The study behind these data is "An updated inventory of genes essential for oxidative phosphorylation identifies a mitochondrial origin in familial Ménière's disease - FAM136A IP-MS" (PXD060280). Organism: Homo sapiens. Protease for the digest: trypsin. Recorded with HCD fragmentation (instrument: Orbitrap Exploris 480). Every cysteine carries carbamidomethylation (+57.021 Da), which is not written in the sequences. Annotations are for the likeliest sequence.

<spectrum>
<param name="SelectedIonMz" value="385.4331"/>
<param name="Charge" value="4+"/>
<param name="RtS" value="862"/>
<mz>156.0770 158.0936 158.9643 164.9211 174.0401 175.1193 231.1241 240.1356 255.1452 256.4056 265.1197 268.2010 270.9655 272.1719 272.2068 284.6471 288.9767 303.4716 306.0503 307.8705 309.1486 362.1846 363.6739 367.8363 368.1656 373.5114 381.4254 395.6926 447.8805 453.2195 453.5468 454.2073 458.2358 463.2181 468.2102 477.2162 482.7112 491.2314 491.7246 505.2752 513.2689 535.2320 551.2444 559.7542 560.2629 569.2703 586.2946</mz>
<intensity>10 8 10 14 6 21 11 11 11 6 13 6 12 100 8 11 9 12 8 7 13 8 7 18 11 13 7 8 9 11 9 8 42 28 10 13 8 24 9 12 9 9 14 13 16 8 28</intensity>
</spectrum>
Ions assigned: 175.1193: y1 +R; 272.1719: y2 +P; 458.2358: y4 +GE; 586.2946: y5 +Q; 362.1846: y6++ +H; 491.2314: y9++ +GNS; 559.7542: y10++ +H; 373.5114: y10+++; 477.2162: b8++; 158.0936: y1-NH3; 255.1452: y2-NH3; 569.2703: y5-NH3; 284.6471: y5-H2O++; 454.2073: y8-NH3++; 482.7112: y9-NH3++; 551.2444: y10-NH3++; 468.2102: b8-H2O++; 265.1197: a2
Top hit: YEKHGNSHQGEPR [confident]
Matched intensity: 54%; Taxon: Homo sapiens; Observed mass: 1537.703 Da; Specificity: one end was not made by the enzyme; Residues whose order the peaks leave open: Y1-K3, G5-S7, G10-E11